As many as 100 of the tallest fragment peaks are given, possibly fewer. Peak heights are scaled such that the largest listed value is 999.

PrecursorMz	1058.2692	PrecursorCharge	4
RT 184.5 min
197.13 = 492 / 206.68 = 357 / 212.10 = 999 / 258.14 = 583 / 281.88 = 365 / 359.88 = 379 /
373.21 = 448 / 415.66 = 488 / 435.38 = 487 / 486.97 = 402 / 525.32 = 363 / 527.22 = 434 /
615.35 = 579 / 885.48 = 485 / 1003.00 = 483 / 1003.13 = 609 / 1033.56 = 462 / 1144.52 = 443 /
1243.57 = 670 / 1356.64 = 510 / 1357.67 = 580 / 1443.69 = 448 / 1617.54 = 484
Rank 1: SIGVAEMDGHFVISFLEAPNPAANASM(ox)EEWTLALKNPVSA (60%); or something unlisted (40%)
Peak annotations: b3 at 258.14, y4 at 373.21, y6 at 615.35, b11 at 1144.52, b12 at 1243.57, b13 at 1356.64, b14 at 1443.69

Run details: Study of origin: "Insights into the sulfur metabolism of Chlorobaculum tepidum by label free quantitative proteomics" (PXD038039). Species: Chlorobaculum tepidum TLS. Recorded for this sample: material: whole cell lysate; time: 40 hours post incubation. Digested with trypsin. MS2 fragmentation method: HCD.